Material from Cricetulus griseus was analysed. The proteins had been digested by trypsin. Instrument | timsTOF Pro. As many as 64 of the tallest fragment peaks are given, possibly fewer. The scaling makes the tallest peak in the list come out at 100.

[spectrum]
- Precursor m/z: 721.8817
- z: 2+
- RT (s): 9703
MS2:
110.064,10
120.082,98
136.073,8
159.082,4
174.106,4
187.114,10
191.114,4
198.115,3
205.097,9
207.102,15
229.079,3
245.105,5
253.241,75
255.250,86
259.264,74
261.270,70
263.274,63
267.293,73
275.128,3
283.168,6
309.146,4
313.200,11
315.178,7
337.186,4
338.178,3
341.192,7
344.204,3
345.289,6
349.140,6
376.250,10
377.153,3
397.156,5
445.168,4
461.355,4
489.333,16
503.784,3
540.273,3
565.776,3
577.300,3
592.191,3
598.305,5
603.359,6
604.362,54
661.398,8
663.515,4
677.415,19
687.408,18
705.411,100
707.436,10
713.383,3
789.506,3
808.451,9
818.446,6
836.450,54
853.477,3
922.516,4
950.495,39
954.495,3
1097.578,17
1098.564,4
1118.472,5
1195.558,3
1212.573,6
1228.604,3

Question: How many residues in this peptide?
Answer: A total of 10 residues.

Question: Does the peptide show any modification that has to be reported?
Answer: Yes, it has a TMTpro tag on the N-terminus.

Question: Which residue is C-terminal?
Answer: It is leucine or isoleucine (L/I).

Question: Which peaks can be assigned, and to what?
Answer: b1 +(tmtpro)-A (376.250) | b2 +L (489.333) | b3 +D (604.362) | b4 +T (705.411) | b5 +M (836.450) | b6 +N (950.495) | b7 +F (1097.578) | b8 +D (1212.573) | b4-H2O (687.408) | b5-H2O (818.446) | b8-NH3 (1195.558) | a4 (677.415) | a5 (808.451) | Imm-F (120.082)

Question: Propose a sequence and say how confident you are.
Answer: (tmtpro)-ALDTMNFDVI
ID confidence: high
Other possibilities: none

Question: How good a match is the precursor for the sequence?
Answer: Using the theoretical m/z of 721.8797, one obtains an error of +2.8 ppm.

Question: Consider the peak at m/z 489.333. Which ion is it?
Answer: m/z: 489.333 | Ion: b2 | Description: the first 2 residues (AL), charge 1+